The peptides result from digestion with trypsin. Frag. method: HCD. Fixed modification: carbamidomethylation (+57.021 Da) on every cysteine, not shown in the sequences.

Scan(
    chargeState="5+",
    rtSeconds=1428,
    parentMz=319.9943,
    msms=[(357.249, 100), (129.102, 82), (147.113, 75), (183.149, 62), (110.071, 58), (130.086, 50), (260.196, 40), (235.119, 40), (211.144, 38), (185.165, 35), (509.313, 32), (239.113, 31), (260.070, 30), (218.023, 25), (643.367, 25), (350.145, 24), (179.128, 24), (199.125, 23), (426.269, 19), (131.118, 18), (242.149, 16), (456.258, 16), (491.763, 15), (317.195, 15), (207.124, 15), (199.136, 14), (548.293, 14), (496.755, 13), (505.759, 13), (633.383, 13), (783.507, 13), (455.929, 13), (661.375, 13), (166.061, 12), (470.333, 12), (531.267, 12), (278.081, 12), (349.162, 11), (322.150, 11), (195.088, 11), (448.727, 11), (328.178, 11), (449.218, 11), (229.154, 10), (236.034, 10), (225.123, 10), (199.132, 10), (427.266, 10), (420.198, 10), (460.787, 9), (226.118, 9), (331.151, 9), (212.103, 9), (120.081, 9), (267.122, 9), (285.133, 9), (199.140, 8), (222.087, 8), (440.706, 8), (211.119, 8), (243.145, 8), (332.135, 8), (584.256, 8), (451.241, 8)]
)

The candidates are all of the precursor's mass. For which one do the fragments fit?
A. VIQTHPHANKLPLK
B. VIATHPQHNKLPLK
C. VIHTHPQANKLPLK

The answer is A.

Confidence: 99%
Fragment ions:
immonium H	110.071
y1-H2O	129.102
y1-NH3	130.086
y1	147.113
y3 2+	179.128
a2	185.165
y2	260.196
y3	357.249
internal PHAN	420.198
internal ANKL	427.266
internal HANK	451.241
y8 2+	460.787
y4	470.333
y9 2+	509.313
internal PHANK	548.293
internal PHANKL	661.375
y7	783.507